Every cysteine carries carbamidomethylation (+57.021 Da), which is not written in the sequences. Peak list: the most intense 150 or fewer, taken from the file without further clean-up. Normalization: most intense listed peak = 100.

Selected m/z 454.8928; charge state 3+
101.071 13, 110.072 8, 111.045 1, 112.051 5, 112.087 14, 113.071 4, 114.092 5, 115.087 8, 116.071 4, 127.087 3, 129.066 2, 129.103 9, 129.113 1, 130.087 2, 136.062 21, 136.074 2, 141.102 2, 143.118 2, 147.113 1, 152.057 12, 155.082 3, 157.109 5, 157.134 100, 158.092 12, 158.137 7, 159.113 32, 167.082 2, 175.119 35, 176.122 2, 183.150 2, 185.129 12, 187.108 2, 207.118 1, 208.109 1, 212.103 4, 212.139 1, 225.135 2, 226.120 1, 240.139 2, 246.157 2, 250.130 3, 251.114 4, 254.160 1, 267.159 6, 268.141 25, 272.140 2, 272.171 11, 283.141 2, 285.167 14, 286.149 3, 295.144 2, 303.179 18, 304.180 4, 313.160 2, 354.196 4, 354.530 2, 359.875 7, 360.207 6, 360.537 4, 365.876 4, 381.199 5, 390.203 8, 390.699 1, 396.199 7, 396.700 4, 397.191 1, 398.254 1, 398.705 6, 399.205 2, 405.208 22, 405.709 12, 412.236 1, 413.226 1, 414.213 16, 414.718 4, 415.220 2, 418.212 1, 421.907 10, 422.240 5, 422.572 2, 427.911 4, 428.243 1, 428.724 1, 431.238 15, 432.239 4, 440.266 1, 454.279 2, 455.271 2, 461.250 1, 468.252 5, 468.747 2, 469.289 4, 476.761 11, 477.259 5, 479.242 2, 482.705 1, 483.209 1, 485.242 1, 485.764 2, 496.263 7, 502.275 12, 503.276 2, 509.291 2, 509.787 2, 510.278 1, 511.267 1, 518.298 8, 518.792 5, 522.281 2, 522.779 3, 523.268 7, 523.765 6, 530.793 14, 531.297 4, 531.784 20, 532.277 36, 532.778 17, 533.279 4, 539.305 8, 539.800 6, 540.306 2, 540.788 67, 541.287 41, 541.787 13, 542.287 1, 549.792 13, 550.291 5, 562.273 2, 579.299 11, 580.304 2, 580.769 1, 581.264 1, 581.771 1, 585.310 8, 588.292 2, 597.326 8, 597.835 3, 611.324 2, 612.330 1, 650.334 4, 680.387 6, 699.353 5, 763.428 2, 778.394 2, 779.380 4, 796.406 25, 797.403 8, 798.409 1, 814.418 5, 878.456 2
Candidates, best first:
1. AIQRPNT(ph)AQGAR | 0.99
Formula: C52H92N21O20P
Precursor error: +0.0 ppm
Share of listed intensity explained: 49%
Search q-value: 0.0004
Protein match: Chitin synthase activator (NCU02592, Q7SG28)
Precursor neutral mass: 1361.657 Da
Residues the ladder does not order: A1-I2, Q3-R4, P5-N6
Labelled peaks:
y1 175.119
y2 246.157
y3 303.179
y4 431.238
y5 502.275
b2 185.129
b4 469.289
b6 680.387
y1-H2O 157.109
y1-NH3 158.092
y3-H2O 285.167
y3-NH3 286.149
y4-H2O 413.226
y4-NH3 414.213
y6-H3PO4 585.310
y7-H3PO4 699.353
y8-H3PO4 796.406
y8-H3PO4++ 398.705
y9-H3PO4++ 476.761
y10-H3PO4++ 540.788
y10-H2O++ 580.769
y11-H3PO4++ 597.326
b7-H3PO4 763.428
b10-H3PO4++ 510.278
a2 157.134
int GA 129.066
int PN 212.103
int RP 254.160
int IQR 398.254
int QRPN 496.263
imm Q 101.071
imm R-NH3 112.087
imm R 129.113
a2 M+1 158.137
y1 M+1 176.122
y3 M+1 304.180
y8-H3PO4++ M+1 399.205
y4-NH3 M+1 415.220
y4 M+1 432.239
y9-H3PO4++ M+1 477.259
y5 M+1 503.276
y10-H3PO4++ M+1 541.287
y10-H3PO4++ M+2 541.787
y10-H3PO4++ M+3 542.287
y8-H3PO4 M+1 797.403
y8-H3PO4 M+2 798.409

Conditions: The sample was sourced from Neurospora crassa. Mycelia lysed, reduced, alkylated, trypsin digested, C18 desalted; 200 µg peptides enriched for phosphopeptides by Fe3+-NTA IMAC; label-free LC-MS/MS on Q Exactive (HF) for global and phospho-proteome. Sample conditions: strain: FGSC 2489; genotype: wild type; medium: Vogel's salts, pre-grown on 2% sucrose; treatment: D-xylose; dose: 2 mM; time: 2 minute; extract: IMAC phosphopeptide enrichment. Peptides were produced with trypsin as the protease.